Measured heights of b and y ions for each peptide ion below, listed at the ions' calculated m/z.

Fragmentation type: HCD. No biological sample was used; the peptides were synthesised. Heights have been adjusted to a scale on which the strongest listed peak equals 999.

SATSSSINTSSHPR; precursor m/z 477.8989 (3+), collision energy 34
159.076, 599 [b2]
175.119, 213 [y1]
205.119, 53 [y3 2+]
260.124, 104 [b3]
272.172, 557 [y2]
342.675, 95 [y6 2+]
399.696, 181 [y7 2+]
409.231, 205 [y3]
456.238, 159 [y8 2+]
496.263, 308 [y4]
499.754, 250 [y9 2+]
543.270, 420 [y10 2+]
583.295, 511 [y5]
586.786, 366 [y11 2+]
637.310, 200 [y12 2+]
684.342, 589 [y6]
798.385, 999 [y7]
911.469, 157 [y8]
998.501, 141 [y9]
1085.533, 106 [y10]

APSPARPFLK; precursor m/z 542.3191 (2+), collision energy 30
147.113, 247 [y1]
169.097, 348 [b2]
256.129, 246 [b3]
260.197, 66 [y2]
412.724, 12 [b8 2+]
414.758, 533 [y7 2+]
458.274, 345 [y8 2+]
469.266, 54 [b9 2+]
504.318, 83 [y4]
506.801, 999 [y9 2+]
580.320, 62 [b6]
660.419, 15 [y5]
731.456, 69 [y6]
824.441, 95 [b8]
828.509, 872 [y7]
915.541, 789 [y8]
937.525, 248 [b9]
1012.594, 74 [y9]

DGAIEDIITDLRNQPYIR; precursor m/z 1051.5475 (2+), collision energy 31
173.056, 6 [b2]
175.119, 260 [y1]
244.093, 158 [b3]
288.203, 32 [y2]
357.177, 74 [b4]
486.219, 42 [b5]
548.319, 124 [y4]
587.820, 44 [y9 2+]
601.246, 138 [b6]
638.344, 36 [y10 2+]
676.378, 41 [y5]
694.886, 40 [y11 2+]
714.330, 138 [b7]
751.428, 749 [y12 2+]
790.421, 68 [y6]
808.941, 156 [y13 2+]
827.415, 60 [b8]
873.463, 21 [y14 2+]
928.462, 23 [b9]
946.522, 23 [y7]
965.523, 36 [y16 2+]
994.034, 999 [y17 2+]
1059.606, 306 [y8]
1174.633, 11 [y9]
1275.680, 11 [y10]
1312.674, 24 [b12]
1426.717, 9 [b13]
1554.776, 31 [b14]
1927.976, 10 [b17]

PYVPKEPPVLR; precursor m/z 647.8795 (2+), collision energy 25
175.119, 29 [y1]
261.123, 548 [b2]
360.192, 431 [b3]
419.761, 22 [y7 2+]
457.245, 7 [b4]
468.287, 261 [y8 2+]
517.821, 221 [y9 2+]
581.377, 198 [y5]
599.353, 40 [y10 2+]
710.420, 67 [y6]
714.382, 52 [b6]
838.515, 28 [y7]
935.567, 999 [y8]
1034.636, 47 [y9]
1120.640, 9 [b10]

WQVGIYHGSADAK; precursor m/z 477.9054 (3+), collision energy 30
147.113, 250 [y1]
218.150, 999 [y2]
315.145, 250 [b2]
343.167, 158 [y7 2+]
414.214, 45 [b3]
424.698, 185 [y8 2+]
471.235, 19 [b4]
481.241, 53 [y9 2+]
491.246, 41 [y5]
509.751, 344 [y10 2+]
548.267, 430 [y6]
550.270, 27 [b10 2+]
559.285, 315 [y11 2+]
623.315, 43 [y12 2+]
685.326, 351 [y7]
848.390, 296 [y8]
1018.495, 139 [y10]

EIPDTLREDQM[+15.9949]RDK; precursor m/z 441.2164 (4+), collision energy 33
147.113, 178 [y1]
243.134, 97 [b2]
262.140, 32 [y2]
283.142, 31 [y4 2+]
347.171, 104 [y5 2+]
402.868, 12 [y9 3+]
404.685, 21 [y6 2+]
418.241, 36 [y3]
436.551, 159 [y10 3+]
474.893, 394 [y11 3+]
507.244, 999 [y12 3+]
539.251, 10 [b13 3+]
547.256, 54 [y8 2+]
603.798, 113 [y9 2+]
654.322, 514 [y10 2+]
693.335, 69 [y5]
711.836, 811 [y11 2+]

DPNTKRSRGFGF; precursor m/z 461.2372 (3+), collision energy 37
166.086, 202 [y1]
213.087, 24 [b2]
223.108, 73 [y2]
327.130, 5 [b3]
370.176, 4 [y3]
413.720, 31 [y7 2+]
477.767, 72 [y8 2+]
528.291, 296 [y9 2+]
583.299, 15 [y5]
585.312, 999 [y10 2+]
608.813, 5 [b11 2+]
633.839, 250 [y11 2+]
670.331, 43 [y6]
826.432, 5 [y7]

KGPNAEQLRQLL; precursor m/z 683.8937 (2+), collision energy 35
132.102, 147 [y1]
186.124, 127 [b2]
245.186, 110 [y2]
283.176, 22 [b3]
373.245, 35 [y3]
397.219, 68 [b4]
468.257, 78 [b5]
497.775, 300 [b9 2+]
529.346, 338 [y4]
561.804, 222 [b10 2+]
591.336, 341 [y10 2+]
597.299, 83 [b6]
618.346, 249 [b11 2+]
619.846, 76 [y11 2+]
642.430, 324 [y5]
725.358, 86 [b7]
770.488, 521 [y6]
838.442, 64 [b8]
899.531, 560 [y7]
970.568, 608 [y8]
994.543, 80 [b9]
1084.611, 422 [y9]
1181.664, 292 [y10]
1238.685, 999 [y11]